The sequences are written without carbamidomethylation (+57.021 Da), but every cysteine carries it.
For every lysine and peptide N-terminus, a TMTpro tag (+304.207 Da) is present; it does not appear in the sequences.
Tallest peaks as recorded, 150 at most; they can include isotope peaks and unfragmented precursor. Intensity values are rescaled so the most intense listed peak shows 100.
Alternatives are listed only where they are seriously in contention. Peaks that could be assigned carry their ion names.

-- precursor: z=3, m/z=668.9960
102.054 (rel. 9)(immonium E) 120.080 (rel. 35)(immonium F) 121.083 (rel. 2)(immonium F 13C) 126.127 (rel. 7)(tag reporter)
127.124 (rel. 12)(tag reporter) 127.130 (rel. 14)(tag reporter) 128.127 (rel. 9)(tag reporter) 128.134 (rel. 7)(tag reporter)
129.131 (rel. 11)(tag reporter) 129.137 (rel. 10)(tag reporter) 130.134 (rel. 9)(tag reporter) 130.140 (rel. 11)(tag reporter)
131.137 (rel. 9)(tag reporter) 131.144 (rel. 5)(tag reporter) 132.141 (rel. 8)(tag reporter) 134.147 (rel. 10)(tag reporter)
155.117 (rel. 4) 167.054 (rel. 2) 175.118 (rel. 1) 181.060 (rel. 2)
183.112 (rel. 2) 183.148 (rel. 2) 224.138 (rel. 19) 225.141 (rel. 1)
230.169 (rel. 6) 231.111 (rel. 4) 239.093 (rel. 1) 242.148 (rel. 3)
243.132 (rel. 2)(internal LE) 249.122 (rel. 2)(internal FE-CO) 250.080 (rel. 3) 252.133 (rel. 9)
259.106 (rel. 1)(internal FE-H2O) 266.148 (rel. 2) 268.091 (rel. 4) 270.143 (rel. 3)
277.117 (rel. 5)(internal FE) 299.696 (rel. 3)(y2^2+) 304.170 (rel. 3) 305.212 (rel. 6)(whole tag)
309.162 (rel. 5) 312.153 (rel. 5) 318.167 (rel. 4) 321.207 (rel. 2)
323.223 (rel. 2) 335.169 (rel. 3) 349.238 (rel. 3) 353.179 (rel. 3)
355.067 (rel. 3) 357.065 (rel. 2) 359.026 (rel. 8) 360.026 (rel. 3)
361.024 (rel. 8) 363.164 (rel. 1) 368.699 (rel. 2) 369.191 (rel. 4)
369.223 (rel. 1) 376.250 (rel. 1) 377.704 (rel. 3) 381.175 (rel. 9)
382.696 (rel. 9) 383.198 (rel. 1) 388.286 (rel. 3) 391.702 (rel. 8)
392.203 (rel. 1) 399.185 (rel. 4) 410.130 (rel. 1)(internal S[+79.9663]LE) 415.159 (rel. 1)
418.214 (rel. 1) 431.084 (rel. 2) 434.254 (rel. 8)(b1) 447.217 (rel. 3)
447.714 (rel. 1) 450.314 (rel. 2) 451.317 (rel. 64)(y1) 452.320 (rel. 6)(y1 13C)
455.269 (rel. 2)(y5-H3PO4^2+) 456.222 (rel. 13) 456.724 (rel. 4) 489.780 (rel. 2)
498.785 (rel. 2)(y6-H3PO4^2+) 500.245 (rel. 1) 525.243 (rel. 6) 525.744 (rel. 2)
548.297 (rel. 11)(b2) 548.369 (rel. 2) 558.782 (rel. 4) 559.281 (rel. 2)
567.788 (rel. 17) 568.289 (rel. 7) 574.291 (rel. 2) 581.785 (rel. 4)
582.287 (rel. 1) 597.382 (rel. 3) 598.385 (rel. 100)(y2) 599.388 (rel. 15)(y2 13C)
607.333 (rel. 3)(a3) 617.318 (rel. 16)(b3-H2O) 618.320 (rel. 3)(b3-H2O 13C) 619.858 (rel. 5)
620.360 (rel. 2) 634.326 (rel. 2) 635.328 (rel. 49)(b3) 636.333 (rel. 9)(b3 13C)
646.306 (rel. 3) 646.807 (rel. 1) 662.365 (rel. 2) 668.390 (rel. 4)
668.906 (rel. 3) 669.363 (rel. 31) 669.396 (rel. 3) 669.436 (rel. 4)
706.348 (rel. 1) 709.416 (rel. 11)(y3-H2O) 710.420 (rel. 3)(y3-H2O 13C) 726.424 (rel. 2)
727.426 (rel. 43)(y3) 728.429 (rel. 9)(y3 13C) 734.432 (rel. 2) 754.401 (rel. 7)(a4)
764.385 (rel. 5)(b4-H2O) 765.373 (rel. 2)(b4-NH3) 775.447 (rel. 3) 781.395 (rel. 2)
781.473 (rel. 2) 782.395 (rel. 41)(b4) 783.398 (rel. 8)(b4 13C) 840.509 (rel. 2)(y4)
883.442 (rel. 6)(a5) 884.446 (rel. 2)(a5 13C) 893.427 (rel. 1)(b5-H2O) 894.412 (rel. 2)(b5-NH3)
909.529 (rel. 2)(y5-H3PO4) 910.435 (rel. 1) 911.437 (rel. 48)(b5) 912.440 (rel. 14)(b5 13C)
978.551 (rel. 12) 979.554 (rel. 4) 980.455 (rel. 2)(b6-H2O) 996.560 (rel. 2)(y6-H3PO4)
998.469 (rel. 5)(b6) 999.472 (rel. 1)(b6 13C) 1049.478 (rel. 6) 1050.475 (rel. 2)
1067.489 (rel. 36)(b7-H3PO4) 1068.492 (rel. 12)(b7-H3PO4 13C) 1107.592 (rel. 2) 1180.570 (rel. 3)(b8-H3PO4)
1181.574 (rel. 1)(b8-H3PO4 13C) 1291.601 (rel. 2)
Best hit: ENSFESS[+79.9663]LEFK 99%
Mods: phosphorylation on S7; Formula: C74[13C]14H136N15[15N]4O31P; Theoretical neutral mass: 2003.9738 Da; Mass error: -3.8 ppm; Bond coverage: 10 of 10; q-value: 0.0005; Stretches of unproven order: none

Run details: Peptides were produced with trypsin as the protease. The method of fragmentation was HCD.